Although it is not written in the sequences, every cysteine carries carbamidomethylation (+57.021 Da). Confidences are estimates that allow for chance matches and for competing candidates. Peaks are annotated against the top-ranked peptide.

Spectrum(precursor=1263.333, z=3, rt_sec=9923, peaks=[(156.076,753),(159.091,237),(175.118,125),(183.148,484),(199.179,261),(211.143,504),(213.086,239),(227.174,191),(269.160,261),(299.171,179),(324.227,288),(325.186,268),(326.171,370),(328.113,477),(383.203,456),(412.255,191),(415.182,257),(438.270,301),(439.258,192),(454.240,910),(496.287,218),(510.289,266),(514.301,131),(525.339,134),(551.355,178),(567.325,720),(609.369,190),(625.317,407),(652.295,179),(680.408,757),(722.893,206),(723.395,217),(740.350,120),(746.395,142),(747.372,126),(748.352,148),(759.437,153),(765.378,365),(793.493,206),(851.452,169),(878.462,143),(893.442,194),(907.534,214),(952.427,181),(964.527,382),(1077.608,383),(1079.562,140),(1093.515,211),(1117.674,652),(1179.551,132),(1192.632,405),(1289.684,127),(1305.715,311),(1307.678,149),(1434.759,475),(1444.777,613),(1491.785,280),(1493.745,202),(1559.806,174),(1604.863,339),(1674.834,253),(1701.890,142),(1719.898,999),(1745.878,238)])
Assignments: [(156.076, "y1 +H"), (269.160, "y2 +I"), (383.203, "y3 +N"), (454.240, "y4 +A"), (567.325, "y5 +I"), (680.408, "y6 +I"), (793.493, "y7 +I"), (907.534, "y8 +N"), (1117.674, "y10 +PL"), (1444.777, "y13 +PDD"), (722.893, "y13(2+)"), (1559.806, "y14 +D"), (1674.834, "y15 +D"), (1745.878, "y16 +A"), (227.174, "b2 +LI"), (514.301, "b4 +WT"), (964.527, "b8"), (1077.608, "b9 +I"), (1192.632, "b10 +D"), (1305.715, "b11 +L"), (1434.759, "b12 +E"), (1491.785, "b13 +G"), (746.395, "b13(2+)"), (1604.863, "b14 +L"), (1719.898, "b15 +D"), (1289.684, "y24-H2O(2+)"), (496.287, "b4-H2O"), (609.369, "b5-H2O"), (1701.890, "b15-H2O"), (851.452, "b15-H2O(2+)"), (199.179, "a2"), (183.148, "internal PL-CO"), (211.143, "internal PL"), (213.086, "internal DP"), (299.171, "internal IAN"), (324.227, "internal PLL"), (325.186, "internal PLN"), (326.171, "internal LDP"), (328.113, "internal DDP"), (412.255, "internal IIAN"), (415.182, "internal DLEG"), (438.270, "internal PLNI"), (439.258, "internal LDPL"), (510.289, "internal PLLAD"), (551.355, "internal PLNII"), (625.317, "internal PLLADD"), (652.295, "internal PDDPLN"), (159.091, "imm(W)"), (723.395, "y13(2+) isotope")]
Interpretation: LIWTIAEHIDLEGLDPLLADDPDDPLNIIIANIH
Confidence in the match: 99%
PTMs: none | Theoretical neutral mass: 3786.9720 Da | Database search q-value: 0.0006 | Precursor neutral mass: 3786.977 Da | Specificity: one end was not made by the enzyme | Order not shown by the fragments: W3-T4, I5-H8, P16-L18, P22-D24, P25-L26

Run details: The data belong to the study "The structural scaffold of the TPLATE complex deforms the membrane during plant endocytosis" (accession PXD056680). Sampled organism(s): Arabidopsis thaliana. Protease: trypsin.